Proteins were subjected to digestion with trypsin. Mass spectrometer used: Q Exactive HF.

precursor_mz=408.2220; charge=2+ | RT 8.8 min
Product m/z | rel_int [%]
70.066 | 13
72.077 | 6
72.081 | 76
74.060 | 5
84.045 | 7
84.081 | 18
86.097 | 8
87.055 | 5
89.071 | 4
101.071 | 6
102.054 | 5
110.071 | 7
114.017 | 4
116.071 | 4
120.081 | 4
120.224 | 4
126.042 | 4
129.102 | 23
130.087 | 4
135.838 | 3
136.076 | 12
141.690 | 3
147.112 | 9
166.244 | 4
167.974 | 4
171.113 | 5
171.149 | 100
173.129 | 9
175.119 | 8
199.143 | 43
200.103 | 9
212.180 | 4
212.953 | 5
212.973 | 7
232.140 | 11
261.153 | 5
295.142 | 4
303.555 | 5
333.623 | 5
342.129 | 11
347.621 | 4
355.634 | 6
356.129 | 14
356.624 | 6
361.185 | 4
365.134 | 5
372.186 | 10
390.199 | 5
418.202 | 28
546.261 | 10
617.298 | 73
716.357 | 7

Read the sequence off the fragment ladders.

Precursor: m/z 408.2220; charge: 2+; neutral mass: 814.429 Da.

y ladder, read from the C-terminal end, beginning with water plus a proton (19.018):
y1 175.119: +156.101 = R
y2 232.140: +57.021 = G
y3 361.185: +129.045 = E
y4 418.202: +57.017 = G
y5 546.261: +128.059 = Q
y6 617.298: +71.037 = A
Gap between the last y ion and the whole peptide (MH+): 198.14 = possibly V + V

Sequence with mass gaps: <gap 198.14>AQGEGR.

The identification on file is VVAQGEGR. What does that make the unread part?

The gap of 198.14 is VV, calculated 198.137.
Its calculated mass is 814.430 Da, and the precursor gives 814.429.

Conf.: 99%
Annotated peaks: imm V (72.081) | imm E-H2O (84.045) | imm Q (101.071) | imm E (102.054) | int. VA (171.113) | a2 (171.149) | y1 (175.119) | b2 (199.143) | int. AQ (200.103) | y2 (232.140) | y3 (361.185) | y4 (418.202) | y5 (546.261) | y6 (617.298)